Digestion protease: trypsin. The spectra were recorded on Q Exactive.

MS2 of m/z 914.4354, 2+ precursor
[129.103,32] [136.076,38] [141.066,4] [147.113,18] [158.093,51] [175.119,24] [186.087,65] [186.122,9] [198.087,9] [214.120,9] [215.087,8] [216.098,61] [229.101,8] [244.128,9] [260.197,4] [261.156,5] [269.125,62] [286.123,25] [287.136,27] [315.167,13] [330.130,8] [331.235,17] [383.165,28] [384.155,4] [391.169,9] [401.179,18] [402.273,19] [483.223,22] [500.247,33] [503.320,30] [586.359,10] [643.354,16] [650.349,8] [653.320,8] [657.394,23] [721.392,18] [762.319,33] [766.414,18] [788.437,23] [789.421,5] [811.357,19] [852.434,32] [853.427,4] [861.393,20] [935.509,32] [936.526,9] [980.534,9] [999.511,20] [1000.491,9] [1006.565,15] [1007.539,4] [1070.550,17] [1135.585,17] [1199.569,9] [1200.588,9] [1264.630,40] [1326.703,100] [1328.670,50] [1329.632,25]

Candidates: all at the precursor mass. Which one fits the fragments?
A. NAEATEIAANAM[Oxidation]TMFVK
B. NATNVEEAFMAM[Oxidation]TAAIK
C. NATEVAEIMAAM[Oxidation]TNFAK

B, NATNVEEAFMAM[Oxidation]TAAIK. Matched b and y fragment ions: 2 for A, 14 for B and 3 for C.

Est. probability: 98%
Peak annotations: 147.11 -> y1; 260.20 -> y2; 331.24 -> y3; 402.27 -> y4; 503.32 -> y5; 650.35 -> y6; 721.39 -> y7; 852.43 -> y8; 999.51 -> y9; 1070.55 -> y10; 186.09 -> b2; 287.14 -> b3; 401.18 -> b4; 500.25 -> b5; 129.10 -> y1-H2O; 586.36 -> y6-CH4SO; 657.39 -> y7-CH4SO; 788.44 -> y8-CH4SO; 935.51 -> y9-CH4SO; 1135.59 -> y11-CH4SO; 1264.63 -> y12-CH4SO; 269.13 -> b3-H2O; 383.17 -> b4-H2O; 384.16 -> b4-NH3; 483.22 -> b5-NH3; 811.36 -> b8-H2O; 158.09 -> a2; 186.12 -> internal NV-CO; 198.09 -> internal TN-H2O; 214.12 -> internal NV; 216.10 -> internal TN; 244.13 -> internal TAA; 315.17 -> internal TNV; 330.13 -> internal EEA